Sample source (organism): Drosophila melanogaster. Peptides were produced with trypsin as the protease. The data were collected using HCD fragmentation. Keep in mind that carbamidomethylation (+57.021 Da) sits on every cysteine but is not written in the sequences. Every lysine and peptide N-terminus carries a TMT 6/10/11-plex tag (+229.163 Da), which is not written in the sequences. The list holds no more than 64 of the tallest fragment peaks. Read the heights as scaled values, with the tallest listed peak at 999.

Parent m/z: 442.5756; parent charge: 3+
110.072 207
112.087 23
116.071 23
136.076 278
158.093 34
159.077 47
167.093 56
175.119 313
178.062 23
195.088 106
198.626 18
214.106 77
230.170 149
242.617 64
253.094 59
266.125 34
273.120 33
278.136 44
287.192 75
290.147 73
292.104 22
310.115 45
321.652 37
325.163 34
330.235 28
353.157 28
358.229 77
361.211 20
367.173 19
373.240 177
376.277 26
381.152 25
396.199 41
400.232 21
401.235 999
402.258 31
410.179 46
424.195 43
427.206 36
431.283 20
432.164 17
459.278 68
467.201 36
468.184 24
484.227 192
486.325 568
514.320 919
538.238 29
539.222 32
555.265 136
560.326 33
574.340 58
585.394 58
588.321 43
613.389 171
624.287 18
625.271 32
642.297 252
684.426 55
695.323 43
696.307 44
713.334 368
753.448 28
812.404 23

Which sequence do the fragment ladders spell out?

Precursor m/z = 442.5756, charge = 3+, neutral mass = 1324.705 Da.

y ladder as read from the C-terminus, with water plus a proton (19.018) as the base:
y1 175.119: +156.101 = R
y2 290.147: +115.028 = D
y3 427.206: +137.059 = H
y4 484.227: +57.021 = G
y5 555.265: +71.038 = A
y6 642.297: +87.032 = S
y7 713.334: +71.037 = A
y8 812.404: +99.070 = V
From the last y ion to the whole peptide (MH+): 513.31 = a mass that would fit F + H, or Q + R, after taking off the terminal +229.16

b ions in order from the N-terminus, measured from a proton (1.007):
b1 287.192: +286.185 = G with the terminal +229.16
b2 401.235: +114.043 = N
b3 514.320: +113.085 = L/I
b4 613.389: +99.069 = V
b5 684.426: +71.037 = A

The match is the peptide GNLVASAGHDR. Its calculated mass is 1324.705 Da. The steps do not tell L from I, so the letters chosen there are not shown by the ladders.

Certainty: very strong
Matched peaks: 175.119 [y1], 290.147 [y2], 427.206 [y3], 214.106 [y3^2], 484.227 [y4], 242.617 [y4^2], 555.265 [y5], 278.136 [y5^2], 642.297 [y6], 321.652 [y6^2], 713.334 [y7], 812.404 [y8], 287.192 [b1], 401.235 [b2], 514.320 [b3], 613.389 [b4], 684.426 [b5], 158.093 [y1-NH3], 273.120 [y2-NH3], 410.179 [y3-NH3], 467.201 [y4-NH3], 538.238 [y5-NH3], 624.287 [y6-H2O], 625.271 [y6-NH3], 695.323 [y7-H2O], 696.307 [y7-NH3], 753.448 [b6-H2O], 373.240 [a2], 486.325 [a3], 585.394 [a4], 159.077 [internal AS], 167.093 [internal GH-CO], 195.088 [internal GH], 253.094 [internal HD], 266.125 [internal AGH], 310.115 [internal GHD], 353.157 [internal SAGH], 381.152 [internal AGHD], 110.072 [imm H], 112.087 [imm R-NH3], 230.170 [tag ion]